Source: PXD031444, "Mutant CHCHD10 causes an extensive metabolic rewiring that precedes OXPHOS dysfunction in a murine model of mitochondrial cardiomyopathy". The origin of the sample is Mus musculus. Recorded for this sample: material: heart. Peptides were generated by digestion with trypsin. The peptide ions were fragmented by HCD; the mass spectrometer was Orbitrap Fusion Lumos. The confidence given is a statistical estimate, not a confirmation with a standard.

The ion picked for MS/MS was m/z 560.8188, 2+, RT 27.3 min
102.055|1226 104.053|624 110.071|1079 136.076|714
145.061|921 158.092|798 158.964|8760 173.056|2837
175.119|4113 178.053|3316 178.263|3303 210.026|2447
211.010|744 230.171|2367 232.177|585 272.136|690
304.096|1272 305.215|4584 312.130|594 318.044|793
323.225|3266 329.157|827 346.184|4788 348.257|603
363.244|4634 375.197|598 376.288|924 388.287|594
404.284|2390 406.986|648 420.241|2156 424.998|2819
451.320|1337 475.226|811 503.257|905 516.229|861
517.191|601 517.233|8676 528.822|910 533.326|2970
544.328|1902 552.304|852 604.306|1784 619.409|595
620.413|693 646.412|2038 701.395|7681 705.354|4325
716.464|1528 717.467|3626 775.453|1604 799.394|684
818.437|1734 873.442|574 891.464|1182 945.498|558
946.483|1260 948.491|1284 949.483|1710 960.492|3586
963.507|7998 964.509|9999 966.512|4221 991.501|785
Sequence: [TMTpro]-DLIEGNR [0.99]
PTMs: a TMTpro tag on the N-terminus | Molecular formula: C41[13C]7H82N12[15N]2O16 | Precursor error: +1.9 ppm | Intensity explained: 24% | Cleavages seen: 5 of 6 | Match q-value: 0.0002 | Protein match: Thioredoxin reductase 3 (Txnrd3, Q99MD6) | Residues: 70-76 | Protein's organism: Mus musculus | Neutral mass: 1119.623 Da | Stretches of unproven order: G5-N6
Annotated peaks: 175.119 [y1], 346.184 [y3], 475.226 [y4], 701.395 [y6], 420.241 [b1], 533.326 [b2], 646.412 [b3], 775.453 [b4], 158.092 [y1-NH3], 272.136 [y2-NH3], 329.157 [y3-NH3], 552.304 [prec-NH3^2+], 102.055 [immonium E], 305.215 [cleaved tag]